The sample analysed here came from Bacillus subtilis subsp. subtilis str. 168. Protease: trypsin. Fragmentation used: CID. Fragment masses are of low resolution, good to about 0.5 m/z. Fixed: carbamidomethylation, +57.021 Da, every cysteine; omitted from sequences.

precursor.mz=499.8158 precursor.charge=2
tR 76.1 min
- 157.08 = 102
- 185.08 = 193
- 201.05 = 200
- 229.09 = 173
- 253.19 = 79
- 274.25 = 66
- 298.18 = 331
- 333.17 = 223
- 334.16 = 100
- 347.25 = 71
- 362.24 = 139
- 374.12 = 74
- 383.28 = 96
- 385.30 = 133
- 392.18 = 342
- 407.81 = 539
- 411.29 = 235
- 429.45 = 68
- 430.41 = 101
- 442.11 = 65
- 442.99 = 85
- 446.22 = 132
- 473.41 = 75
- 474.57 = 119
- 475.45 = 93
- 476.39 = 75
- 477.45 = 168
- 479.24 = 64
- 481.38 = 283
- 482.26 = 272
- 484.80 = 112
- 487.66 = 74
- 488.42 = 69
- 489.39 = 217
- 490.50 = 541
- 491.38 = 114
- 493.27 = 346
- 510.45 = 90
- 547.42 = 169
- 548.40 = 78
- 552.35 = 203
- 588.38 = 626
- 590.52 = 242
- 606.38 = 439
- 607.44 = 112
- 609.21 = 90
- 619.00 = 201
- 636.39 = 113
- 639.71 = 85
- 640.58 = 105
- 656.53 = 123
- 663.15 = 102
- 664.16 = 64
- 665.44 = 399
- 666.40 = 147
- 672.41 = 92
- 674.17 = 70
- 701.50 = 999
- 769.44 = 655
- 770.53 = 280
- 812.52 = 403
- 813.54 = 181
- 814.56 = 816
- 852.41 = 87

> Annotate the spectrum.
a2 at 157.08, b2 at 185.08, b3 at 298.18, y7^2 at 407.81, b4 at 411.29, y4 at 489.39, p-H2O^2 at 490.50, b5 at 510.45, y5 at 588.38, y6 at 701.50, y7 at 814.56, b8 at 852.41

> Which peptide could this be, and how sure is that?
ALIIVDVQK (99%)